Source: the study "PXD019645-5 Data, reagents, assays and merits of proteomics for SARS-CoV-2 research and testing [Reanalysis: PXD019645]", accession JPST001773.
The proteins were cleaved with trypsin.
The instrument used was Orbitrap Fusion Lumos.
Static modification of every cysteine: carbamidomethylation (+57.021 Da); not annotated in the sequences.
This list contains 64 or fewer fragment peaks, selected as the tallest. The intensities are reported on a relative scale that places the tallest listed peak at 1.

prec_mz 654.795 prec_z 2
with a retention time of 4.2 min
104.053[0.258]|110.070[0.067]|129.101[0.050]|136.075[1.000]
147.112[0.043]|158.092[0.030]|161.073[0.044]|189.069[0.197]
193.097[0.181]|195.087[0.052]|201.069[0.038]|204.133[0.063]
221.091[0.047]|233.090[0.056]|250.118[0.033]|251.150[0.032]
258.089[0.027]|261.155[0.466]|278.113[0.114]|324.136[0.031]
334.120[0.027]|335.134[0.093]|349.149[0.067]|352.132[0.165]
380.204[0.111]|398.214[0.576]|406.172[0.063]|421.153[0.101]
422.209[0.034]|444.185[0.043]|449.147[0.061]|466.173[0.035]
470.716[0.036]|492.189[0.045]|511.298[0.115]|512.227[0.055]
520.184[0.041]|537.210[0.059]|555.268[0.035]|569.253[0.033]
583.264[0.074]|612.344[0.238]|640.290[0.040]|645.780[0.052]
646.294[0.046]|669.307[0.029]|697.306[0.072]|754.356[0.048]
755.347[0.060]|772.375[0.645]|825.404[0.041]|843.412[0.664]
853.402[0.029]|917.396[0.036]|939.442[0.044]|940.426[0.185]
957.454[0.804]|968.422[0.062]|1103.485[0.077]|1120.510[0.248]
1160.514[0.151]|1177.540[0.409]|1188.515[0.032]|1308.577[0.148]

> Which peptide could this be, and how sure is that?
MGYNACTLHGGK
Confidence in the match: 0.99

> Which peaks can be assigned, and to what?
147.11 (y1), 204.13 (y2), 261.16 (y3), 398.21 (y4), 511.30 (y5), 612.34 (y6), 772.38 (y7), 843.41 (y8), 422.21 (y8²⁺), 957.45 (y9), 1120.51 (y10), 1177.54 (y11), 189.07 (b2), 352.13 (b3), 466.17 (b4), 537.21 (b5), 129.10 (y1-H2O), 380.20 (y4-H2O), 755.35 (y7-NH3), 825.40 (y8-H2O), 939.44 (y9-H2O), 940.43 (y9-NH3), 470.72 (y9-NH3²⁺), 1103.49 (y10-NH3), 1160.51 (y11-NH3), 334.12 (b3-H2O), 449.15 (b4-NH3), 520.18 (b5-NH3), 161.07 (a2), 324.14 (a3), 1308.58 (precursor), 193.10 (internal GY-CO), 195.09 (internal HG), 221.09 (internal GY), 250.12 (internal YN-CO), 251.15 (internal LH), 278.11 (internal YN), 335.13 (internal GYN), 349.15 (internal YNA), 406.17 (internal GYNA), 512.23 (internal CTLH), 104.05 (Imm-M), 110.07 (Imm-H), 136.08 (Imm-Y)

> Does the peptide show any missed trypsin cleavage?
Missed sites: 0.

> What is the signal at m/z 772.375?
The signal at m/z 772.375 corresponds to y7, namely the last 7 residues (CTLHGGK), charge 1+.

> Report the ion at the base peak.
The identity of the m/z 136.075 peak is Imm-Y: the immonium ion of tyrosine.